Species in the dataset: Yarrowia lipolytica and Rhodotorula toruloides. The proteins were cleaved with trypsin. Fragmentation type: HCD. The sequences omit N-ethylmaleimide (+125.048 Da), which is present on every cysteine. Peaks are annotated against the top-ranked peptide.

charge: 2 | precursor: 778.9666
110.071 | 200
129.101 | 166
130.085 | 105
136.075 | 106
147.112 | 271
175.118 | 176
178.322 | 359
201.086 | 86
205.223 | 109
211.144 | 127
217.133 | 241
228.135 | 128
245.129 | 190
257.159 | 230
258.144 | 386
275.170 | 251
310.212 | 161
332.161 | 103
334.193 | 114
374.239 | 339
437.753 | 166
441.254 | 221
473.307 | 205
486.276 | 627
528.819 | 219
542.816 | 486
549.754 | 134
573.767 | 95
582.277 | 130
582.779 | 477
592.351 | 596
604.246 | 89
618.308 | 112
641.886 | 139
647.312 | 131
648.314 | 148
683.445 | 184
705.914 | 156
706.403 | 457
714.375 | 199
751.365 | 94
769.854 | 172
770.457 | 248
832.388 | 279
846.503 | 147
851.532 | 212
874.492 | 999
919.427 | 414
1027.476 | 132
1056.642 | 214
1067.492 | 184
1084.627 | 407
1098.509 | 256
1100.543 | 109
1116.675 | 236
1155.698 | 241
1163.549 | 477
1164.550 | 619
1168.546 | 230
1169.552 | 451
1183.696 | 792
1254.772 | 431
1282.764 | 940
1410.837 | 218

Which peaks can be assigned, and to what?
129.101 = y1-H2O | 130.085 = y1-NH3 | 147.112 = y1 | 211.144 = internal PI | 228.135 = internal VQ | 257.159 = y2-H2O | 258.144 = y2-NH3 | 275.170 = y2 | 310.212 = internal PIV | 374.239 = y3 | 437.753 = b9++ | 441.254 = b4 | 473.307 = y4 | 486.276 = b10++ | 542.816 = b11++ | 592.351 = b12++ | 641.886 = b13++ | 683.445 = y6 | 705.914 = b14++ | 706.403 = b7 | 770.457 = precursor-NH3++ | 851.532 = y8 | 874.492 = b9 | 1084.627 = b11 | 1116.675 = y11 | 1155.698 = a12 | 1183.696 = b12 | 1254.772 = a13 | 1282.764 = b13 | 1410.837 = b14

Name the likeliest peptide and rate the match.
LRGNPPAPAPIVVQK
Estimated probability: 0.99

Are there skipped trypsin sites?
Number missed: 1, directly after R2.

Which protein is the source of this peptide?
aspartate kinase (RHTO0S_10e05798g, A0A061B704, Rhodotorula toruloides), residues 7 to 21 (not unique: other genes encoding it, 2).

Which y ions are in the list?
y1, y2, y3, y4, y6, y8 and y11.

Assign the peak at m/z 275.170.
The identity of the m/z 275.170 peak is y2: the last 2 residues (QK), charge 1+.